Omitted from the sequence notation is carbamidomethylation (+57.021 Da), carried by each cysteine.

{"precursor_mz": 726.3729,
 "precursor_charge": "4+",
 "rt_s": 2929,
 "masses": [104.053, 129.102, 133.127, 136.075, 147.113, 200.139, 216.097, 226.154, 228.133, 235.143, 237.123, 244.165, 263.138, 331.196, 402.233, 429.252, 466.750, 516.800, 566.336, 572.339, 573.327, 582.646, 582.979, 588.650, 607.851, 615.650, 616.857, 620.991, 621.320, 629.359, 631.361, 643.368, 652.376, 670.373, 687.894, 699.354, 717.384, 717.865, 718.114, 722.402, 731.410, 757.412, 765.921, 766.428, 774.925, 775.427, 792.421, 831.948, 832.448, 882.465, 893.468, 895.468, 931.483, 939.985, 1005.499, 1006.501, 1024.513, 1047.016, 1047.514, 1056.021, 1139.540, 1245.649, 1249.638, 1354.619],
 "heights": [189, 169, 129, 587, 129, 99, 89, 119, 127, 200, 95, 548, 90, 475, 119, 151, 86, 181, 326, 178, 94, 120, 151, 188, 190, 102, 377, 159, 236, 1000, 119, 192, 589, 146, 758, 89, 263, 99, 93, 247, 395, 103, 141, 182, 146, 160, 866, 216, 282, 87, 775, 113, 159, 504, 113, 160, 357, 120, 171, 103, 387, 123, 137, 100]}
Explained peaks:
  104.053 M immonium
  129.102 y1-H2O
  136.075 Y immonium
  147.113 y1
  216.097 internal NT
  226.154 b2
  228.133 internal GGL
  244.165 y2
  331.196 y3
  402.233 y4
  516.800 b10++
  566.336 b11++
  572.339 y6
  588.650 b18+++
  607.851 b12-H2O++
  616.857 b12++
  629.359 y7
  643.368 b13-H2O++
  652.376 b13++
  687.894 b14++
  722.402 b15-H2O++
  731.410 b15++
  765.921 b16-H2O++
  766.428 b16-H2O++ 13C
  774.925 b16++
  775.427 b16++ 13C
  792.421 y8
  831.948 b17++
  832.448 b17++ 13C
  882.465 b18++
  893.468 y9
  939.985 b19++
  1005.499 b20++
  1006.501 y10-H2O
  1024.513 y10
  1047.016 b21-H2O++
  1047.514 b21-NH3++
  1056.021 b21++
  1139.540 y11
  1354.619 y13
Putative peptide: KPQRIPGSPAVTAASSNTDMTYGGLASPK
Certainty: 99%
Elemental formula: C124H204N36O42S
Calculated mass: 2901.4655 Da
Mass error: -1.0 ppm
Intensity explained: 79%
Cleavages seen: 19 of 28
Source protein: E3 ubiquitin-protein ligase MYCBP2 (MYCBP2, O75592)
Position in protein: 2327-2355
Protein's organism: Homo sapiens
Residues the ladder does not order: K1-P2, Q3-A10, G24-L25

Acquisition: Sample species: Homo sapiens. Recorded for this sample: extract: whole proteome; method: triplex SILAC (light/medium/heavy), basic reversed-phase fractionation, Q Exactive; silac mix: light lenalidomide 1 uM, medium lenalidomide 10 uM, heavy DMSO; fraction: 11. The proteins were cleaved with trypsin. Fragment ions were generated by HCD.